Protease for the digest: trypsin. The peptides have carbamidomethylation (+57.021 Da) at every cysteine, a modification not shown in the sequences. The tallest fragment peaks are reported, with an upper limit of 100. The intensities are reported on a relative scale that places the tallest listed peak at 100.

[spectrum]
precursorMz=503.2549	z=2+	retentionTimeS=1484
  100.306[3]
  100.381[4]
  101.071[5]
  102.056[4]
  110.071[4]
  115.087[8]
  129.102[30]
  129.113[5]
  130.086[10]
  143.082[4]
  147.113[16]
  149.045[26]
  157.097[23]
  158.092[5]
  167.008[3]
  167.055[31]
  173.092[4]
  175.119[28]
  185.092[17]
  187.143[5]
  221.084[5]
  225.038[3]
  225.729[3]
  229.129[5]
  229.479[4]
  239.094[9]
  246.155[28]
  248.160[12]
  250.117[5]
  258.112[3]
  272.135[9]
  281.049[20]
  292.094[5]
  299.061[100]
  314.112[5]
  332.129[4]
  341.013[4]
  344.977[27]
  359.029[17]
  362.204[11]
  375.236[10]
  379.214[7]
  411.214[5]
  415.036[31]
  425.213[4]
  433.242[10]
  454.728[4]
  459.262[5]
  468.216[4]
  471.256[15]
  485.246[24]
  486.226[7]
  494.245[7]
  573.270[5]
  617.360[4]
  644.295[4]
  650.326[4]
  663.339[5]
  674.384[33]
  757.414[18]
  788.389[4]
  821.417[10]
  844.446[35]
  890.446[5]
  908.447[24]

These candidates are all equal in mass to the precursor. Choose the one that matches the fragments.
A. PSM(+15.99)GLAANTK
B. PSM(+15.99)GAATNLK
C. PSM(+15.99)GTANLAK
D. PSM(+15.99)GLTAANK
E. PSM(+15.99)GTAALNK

A

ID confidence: high, 99%
Ion assignments:
mz,ion
147.113,y1
248.160,y2
362.204,y3
433.242,y4
617.360,y6
674.384,y7
821.417,y8
411.214,y8 2+
908.447,y9
454.728,y9 2+
185.092,b2
332.129,b3
573.270,b6
129.102,y1-H2O
130.086,y1-NH3
379.214,y8-CH4SO 2+
890.446,y9-H2O
314.112,b3-H2O
157.097,a2
471.256,prec-CH4SO 2+
494.245,prec-H2O 2+
292.094,SM(+15.99)G internal